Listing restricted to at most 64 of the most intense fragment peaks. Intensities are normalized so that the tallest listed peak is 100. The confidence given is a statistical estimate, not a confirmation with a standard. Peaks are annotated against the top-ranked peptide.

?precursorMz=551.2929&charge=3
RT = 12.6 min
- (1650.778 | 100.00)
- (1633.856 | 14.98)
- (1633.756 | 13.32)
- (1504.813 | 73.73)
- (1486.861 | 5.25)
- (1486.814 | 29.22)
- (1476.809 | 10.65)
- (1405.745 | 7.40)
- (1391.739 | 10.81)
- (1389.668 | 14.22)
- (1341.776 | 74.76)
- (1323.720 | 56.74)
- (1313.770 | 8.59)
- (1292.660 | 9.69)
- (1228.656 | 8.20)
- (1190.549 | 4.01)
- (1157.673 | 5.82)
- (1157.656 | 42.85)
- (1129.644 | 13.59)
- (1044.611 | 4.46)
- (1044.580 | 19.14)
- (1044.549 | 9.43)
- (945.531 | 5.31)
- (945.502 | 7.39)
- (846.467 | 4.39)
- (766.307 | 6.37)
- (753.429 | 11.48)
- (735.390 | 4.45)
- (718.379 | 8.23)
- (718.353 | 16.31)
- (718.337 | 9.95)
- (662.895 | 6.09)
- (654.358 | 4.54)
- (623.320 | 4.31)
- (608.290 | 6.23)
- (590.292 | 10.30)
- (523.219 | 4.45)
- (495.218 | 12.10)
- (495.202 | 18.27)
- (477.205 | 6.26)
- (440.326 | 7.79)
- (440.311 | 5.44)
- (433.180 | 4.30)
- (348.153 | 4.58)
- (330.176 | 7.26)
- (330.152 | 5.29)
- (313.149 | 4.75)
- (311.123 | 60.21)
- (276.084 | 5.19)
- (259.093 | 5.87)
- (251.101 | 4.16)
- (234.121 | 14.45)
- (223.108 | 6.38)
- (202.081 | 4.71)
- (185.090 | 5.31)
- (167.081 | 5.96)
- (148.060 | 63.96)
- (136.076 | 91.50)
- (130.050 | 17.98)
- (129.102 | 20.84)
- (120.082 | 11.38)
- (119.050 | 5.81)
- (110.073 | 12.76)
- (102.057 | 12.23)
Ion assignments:
148.060,y1 +E
311.123,y2 +Y
495.202,y4 +PS
608.290,y5 +L
202.081,b2 +NS
330.176,b3 +K
477.205,b4 +M[+15.9949]
590.292,b5 +L
718.353,b6 +Q
945.531,b8 +KV
1044.580,b9 +V
1157.673,b10 +L
1341.776,b12 +PS
1504.813,b13 +Y
130.050,y1-H2O
1157.656,y10-H2O
313.149,b3-NH3
654.358,b6-CH4SO
1323.720,b12-H2O
1486.814,b13-H2O
167.081,int. PS-H2O
185.090,int. PS
223.108,int. SY-CO
251.101,int. SY
348.153,int. PSY
136.076,imm Y
Leading candidate: NSKM[+15.9949]LQKVVLPSYE 99%
Theoretical neutral mass: 1650.8651 Da
Precursor mass error: -5.0 ppm
Cleavages seen: 10 of 13
Organism: Homo sapiens

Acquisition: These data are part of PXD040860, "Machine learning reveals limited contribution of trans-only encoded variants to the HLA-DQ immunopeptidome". Taxon: Homo sapiens. Conditions of this sample: run type: fraction series; strain: IHW09072; material: HLA-homozygous B lymphoblastoid cells; medium: RPMI with 15% fetal bovine serum and sodium pyruvate; extract: HLA-DQ-bound peptides (SPVL3 antibody affinity eluate); fraction: RP-HPLC fraction 21. Which protease was used? None; the peptides were measured undigested. Mass spectrometer: TripleTOF 5600.